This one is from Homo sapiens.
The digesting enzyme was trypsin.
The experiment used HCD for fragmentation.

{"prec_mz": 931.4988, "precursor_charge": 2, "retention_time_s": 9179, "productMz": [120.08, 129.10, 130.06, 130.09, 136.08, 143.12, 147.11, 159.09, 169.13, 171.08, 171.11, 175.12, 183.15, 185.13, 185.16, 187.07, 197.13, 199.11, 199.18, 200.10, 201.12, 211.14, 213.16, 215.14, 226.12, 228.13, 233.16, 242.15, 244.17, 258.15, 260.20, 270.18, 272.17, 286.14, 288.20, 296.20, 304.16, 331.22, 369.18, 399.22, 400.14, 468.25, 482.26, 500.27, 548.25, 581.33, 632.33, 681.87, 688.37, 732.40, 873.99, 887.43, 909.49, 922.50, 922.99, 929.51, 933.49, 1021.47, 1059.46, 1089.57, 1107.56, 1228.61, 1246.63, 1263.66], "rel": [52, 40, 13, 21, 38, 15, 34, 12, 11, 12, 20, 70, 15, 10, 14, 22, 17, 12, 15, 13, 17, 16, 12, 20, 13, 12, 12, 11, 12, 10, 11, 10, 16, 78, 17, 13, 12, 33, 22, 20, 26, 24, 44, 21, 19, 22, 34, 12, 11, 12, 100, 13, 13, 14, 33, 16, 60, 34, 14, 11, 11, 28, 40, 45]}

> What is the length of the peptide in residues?
It has 16 residues.

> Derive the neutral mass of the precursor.
1860.983 Da [(m/z − 1.00728) × 2].

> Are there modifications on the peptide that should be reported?
No, none.

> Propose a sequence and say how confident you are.
DAVITVPVFFNQAERR - very high

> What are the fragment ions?
  175.12 y1
  331.22 y2
  1263.66 y10
  632.33 y10²⁺
  681.87 y11²⁺
  732.40 y12²⁺
  873.99 y15²⁺
  187.07 b2
  286.14 b3
  399.22 b4
  500.27 b5
  1246.63 y10-NH3
  482.26 b5-H2O
  581.33 b6-H2O
  258.15 a3
  922.50 prec-H2O²⁺
  922.99 prec-NH3²⁺
  143.12 internal AV-CO
  169.13 internal VP-CO
  171.11 internal AV
  185.16 internal VI-CO
  197.13 internal VP
  200.10 internal QA
  201.12 internal TV
  213.16 internal VI
  215.14 internal IT
  296.20 internal VPV
  120.08 immonium F

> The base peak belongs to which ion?
The ion y15²⁺ gives the peak at m/z 873.99; it corresponds to the last 15 residues (AVITVPVFFNQAERR), charge 2+.

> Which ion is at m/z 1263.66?
Peak m/z 1263.66 -> y10: the last 10 residues (PVFFNQAERR), charge 1+.

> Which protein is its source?
Hypoxia up-regulated protein 1 (HYOU1, Q9Y4L1), residues 171 to 186.

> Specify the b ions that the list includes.
b2, b3, b4 and b5.